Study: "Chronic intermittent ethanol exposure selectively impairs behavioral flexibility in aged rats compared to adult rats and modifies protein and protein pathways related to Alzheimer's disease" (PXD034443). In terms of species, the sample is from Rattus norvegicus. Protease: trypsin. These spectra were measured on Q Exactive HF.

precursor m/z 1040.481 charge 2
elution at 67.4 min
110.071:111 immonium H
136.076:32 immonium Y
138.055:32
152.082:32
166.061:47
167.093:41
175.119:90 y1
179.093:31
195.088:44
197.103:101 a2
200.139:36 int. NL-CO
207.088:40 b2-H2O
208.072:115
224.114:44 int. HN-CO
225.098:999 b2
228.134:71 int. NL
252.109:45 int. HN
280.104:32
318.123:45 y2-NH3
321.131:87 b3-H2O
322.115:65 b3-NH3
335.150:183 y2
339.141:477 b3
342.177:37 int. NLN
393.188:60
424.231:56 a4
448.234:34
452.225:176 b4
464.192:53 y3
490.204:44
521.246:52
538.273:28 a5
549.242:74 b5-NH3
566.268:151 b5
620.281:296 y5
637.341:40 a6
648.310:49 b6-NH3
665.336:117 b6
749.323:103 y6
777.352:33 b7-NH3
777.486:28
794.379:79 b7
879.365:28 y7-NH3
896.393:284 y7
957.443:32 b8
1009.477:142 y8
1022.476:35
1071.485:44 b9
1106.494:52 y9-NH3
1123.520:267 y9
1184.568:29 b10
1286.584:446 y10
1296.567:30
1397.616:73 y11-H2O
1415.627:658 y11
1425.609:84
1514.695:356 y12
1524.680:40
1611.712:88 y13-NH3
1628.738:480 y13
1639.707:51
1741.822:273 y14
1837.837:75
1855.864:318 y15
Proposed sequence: SHNLNVEYNIFEGVEC[+57.0215]R, probability 99%
Formula: C89H134N26O30S
Matched intensity: 89%
Bonds covered: 14 of 16
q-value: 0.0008
Source protein: Dihydropyrimidinase-related protein 4 (Dpysl4, Q62951)
Residues: 416-432
Protein's organism: Rattus norvegicus
Neutral mass: 2078.947 Da
Order not shown by the fragments: S1-H2, G13-V14